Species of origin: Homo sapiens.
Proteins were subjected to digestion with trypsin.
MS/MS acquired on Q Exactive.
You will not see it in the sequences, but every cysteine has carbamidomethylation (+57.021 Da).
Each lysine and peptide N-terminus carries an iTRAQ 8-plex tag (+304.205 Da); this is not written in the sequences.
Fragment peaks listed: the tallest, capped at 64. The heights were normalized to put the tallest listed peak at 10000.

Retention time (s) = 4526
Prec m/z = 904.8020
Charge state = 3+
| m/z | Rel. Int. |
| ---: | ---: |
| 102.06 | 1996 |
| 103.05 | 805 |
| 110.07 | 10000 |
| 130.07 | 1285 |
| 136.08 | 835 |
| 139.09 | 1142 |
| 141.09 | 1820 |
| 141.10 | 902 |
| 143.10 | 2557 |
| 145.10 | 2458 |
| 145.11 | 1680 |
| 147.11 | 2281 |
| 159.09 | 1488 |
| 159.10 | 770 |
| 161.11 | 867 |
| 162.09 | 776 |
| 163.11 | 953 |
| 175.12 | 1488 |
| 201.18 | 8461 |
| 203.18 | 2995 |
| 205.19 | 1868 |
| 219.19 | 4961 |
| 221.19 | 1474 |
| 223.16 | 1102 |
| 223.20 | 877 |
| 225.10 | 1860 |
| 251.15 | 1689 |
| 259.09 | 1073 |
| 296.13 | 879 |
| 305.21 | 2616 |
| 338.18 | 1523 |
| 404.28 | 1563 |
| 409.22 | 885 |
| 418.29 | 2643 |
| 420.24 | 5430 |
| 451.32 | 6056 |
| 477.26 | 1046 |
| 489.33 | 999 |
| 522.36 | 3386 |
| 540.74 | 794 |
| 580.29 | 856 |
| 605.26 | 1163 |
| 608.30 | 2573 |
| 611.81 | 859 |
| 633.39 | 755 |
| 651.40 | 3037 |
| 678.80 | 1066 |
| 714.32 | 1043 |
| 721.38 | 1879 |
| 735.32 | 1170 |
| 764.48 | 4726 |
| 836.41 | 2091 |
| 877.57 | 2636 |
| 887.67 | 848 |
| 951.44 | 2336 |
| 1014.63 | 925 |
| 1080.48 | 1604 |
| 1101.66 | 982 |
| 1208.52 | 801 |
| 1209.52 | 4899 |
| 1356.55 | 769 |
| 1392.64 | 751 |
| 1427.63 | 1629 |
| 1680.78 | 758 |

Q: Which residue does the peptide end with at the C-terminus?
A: Lysine, K.

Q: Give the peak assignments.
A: 451.32 -> y1; 522.36 -> y2; 651.40 -> y3; 764.48 -> y4; 877.57 -> y5; 1014.63 -> y6; 1101.66 -> y7; 420.24 -> b1; 477.26 -> b2; 608.30 -> b3; 721.38 -> b4; 836.41 -> b5; 951.44 -> b6; 1080.48 -> b7; 1209.52 -> b8; 1427.63 -> b10; 633.39 -> y3-H2O; 1680.78 -> b13-H2O; 223.16 -> HL-CO internal; 225.10 -> SH internal; 251.15 -> HL internal; 259.09 -> EE internal; 296.13 -> ASH internal; 338.18 -> SHL internal; 409.22 -> LASH internal; 102.06 -> imm(E); 110.07 -> imm(H); 305.21 -> whole tag

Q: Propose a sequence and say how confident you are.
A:
1. DGMLDDEEFALASHLIEAK	99%

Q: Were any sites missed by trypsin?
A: No site was missed.

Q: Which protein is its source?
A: EH domain-containing protein 2 (EHD2, Q9NZN4), residues 498 to 516.

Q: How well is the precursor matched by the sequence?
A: Calculated m/z 904.8052 implies an error of -3.5 ppm.